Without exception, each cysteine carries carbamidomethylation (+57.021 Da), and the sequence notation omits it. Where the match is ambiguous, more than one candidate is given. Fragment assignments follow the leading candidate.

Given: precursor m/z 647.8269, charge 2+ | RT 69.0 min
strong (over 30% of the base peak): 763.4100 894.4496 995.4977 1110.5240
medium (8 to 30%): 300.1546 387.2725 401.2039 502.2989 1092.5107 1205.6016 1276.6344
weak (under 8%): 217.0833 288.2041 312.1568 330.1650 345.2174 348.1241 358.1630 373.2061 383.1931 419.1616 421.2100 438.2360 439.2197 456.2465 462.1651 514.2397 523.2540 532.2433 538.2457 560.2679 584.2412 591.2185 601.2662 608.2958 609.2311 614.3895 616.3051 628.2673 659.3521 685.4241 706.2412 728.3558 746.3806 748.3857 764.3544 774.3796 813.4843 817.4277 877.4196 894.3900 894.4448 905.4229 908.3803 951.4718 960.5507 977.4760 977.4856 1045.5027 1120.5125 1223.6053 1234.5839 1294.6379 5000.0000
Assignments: y2 +LR at 288.2041; y3 +V at 387.2725; y4 +D at 502.2989; y6 +NF at 763.4100; y7 +M at 894.4496; y8 +T at 995.4977; y9 +D at 1110.5240; y10 +L at 1223.6053; b3 +ALD at 300.1546; b4 +T at 401.2039; b5 +M at 532.2433; b8 +NFD at 908.3803; y6-NH3 at 746.3806; y6-H2O^2 at 373.2061; y7-NH3 at 877.4196; y7-NH3^2 at 439.2197; y8-H2O at 977.4856; y9-H2O at 1092.5107; y10-H2O at 1205.6016; b4-H2O at 383.1931; p at 1294.6379; DT internal at 217.0833; LDT-H2O internal at 312.1568; LDT internal at 330.1650; DTM internal at 348.1241; DTMN internal at 462.1651
Candidate peptides:
  ALDTMNFDVLR 0.99
Molecular formula: C56H91N15O18S; Calculated monoisotopic mass: 1293.6387 Da

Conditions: The origin of the sample is Adineta vaga. Experimental condition: material: whole animal soluble protein extract. Enzyme: trypsin. Mass spectrometer: timsTOF Pro.